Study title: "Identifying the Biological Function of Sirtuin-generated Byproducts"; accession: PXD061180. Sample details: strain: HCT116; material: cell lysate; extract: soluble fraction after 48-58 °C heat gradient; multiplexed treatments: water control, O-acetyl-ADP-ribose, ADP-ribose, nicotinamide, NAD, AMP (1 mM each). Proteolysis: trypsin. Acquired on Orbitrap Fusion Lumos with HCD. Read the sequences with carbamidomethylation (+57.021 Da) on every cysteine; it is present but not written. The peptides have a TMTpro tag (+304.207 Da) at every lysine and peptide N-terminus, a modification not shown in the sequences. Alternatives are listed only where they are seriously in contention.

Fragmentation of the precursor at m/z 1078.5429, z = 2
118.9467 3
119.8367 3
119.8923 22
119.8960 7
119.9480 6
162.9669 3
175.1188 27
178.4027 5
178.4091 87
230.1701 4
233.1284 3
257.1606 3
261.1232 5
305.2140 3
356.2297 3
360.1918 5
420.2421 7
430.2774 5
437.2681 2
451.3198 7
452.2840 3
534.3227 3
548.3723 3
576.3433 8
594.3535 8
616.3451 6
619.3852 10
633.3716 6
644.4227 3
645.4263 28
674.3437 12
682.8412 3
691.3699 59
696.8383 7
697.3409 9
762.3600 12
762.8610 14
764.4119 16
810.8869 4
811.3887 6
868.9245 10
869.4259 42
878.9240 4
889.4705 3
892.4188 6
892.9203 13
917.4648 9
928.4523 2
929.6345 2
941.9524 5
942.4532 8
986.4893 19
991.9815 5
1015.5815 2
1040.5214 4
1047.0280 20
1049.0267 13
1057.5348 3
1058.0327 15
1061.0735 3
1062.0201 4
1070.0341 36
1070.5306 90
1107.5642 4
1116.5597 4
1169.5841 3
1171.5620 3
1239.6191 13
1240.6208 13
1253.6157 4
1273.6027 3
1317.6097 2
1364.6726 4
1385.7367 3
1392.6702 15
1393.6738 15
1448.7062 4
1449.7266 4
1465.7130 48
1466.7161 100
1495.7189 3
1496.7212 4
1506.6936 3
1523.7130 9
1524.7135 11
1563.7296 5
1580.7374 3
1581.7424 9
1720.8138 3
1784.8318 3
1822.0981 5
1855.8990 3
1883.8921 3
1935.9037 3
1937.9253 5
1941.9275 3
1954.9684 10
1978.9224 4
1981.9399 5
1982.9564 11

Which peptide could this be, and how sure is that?
DRDPEAQFEMPYVVR
Reliability: 0.99
Also possible: none

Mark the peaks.
b3 691.3699, y12 1465.7130, parent-NH3++ 1070.0341, y1 175.1188, y6 764.4119, b9 iso1 1393.6738, b9 1392.6702, b10++ iso1 762.8610, y10 iso1 1240.6208, b12++ iso1 892.9203, y10 1239.6191, b3-NH3 674.3437, b10++ 762.3600, b10 iso1 1524.7135, y14++ 868.9245, b5 917.4648, b10 1523.7130, b9++ iso1 697.3409, b2 576.3433, b13++ iso1 942.4532, b1 420.2421, b9++ 696.8383, b12++ 892.4188, y5-NH3 616.3451, y5 633.3716, b11++ iso1 811.3887, b13++ 941.9524, PYV internal 360.1918, a9 1364.6726, b11++ 810.8869, a10 iso1 1496.7212, y8 1040.5214, b7 1116.5597, a5 889.4705, b10-NH3 1506.6936, y13 1580.7374, whole tag 305.2140, y2-NH3 257.1606, a10 1495.7189, y3-NH3 356.2297

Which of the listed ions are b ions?
b1, b2, b3, b5, b7, b9, b10, b11, b12 and b13.

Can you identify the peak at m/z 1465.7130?
m/z 1465.7130 is identified as y12, representing the last 12 residues (PEAQFEMPYVVR), charge 1+.

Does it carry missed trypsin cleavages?
Cleavage did not occur after R2; the total is 1.

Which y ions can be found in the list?
y1, y5, y6, y8, y10, y12, y13 and y14.